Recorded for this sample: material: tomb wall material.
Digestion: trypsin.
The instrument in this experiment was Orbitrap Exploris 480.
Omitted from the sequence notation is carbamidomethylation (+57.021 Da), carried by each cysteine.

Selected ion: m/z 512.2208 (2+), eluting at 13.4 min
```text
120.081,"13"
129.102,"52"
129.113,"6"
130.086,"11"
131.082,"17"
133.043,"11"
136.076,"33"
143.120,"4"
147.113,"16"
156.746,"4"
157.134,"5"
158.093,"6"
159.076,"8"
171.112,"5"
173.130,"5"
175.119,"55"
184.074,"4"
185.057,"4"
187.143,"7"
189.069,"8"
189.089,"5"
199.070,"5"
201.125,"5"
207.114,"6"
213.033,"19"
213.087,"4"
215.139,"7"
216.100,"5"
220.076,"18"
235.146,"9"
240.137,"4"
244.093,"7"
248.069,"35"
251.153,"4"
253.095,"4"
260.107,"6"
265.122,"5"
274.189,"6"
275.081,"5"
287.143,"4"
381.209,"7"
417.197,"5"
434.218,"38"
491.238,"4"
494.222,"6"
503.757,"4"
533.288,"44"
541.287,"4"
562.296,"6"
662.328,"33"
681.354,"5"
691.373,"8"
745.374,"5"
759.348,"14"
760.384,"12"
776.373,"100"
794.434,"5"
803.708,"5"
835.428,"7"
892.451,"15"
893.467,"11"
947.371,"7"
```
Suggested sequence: SCNEVCVR (confidence 99%)
Calculated monoisotopic mass: 1022.4274 Da
Backbone bonds with an ion: 6 of 7
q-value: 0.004
Measured neutral mass: 1022.427 Da
Ion assignments:
imm R: 129.113
imm C(cam): 133.043
y1-NH3: 158.093
y1: 175.119
int. NE-CO: 216.100
a2: 220.076
int. NE: 244.093
b2: 248.069
int. VC: 260.107
y2: 274.189
int. CN: 275.081
y3-NH3: 417.197
y3: 434.218
y4: 533.288
y5: 662.328
y6-NH3: 759.348
y6: 776.373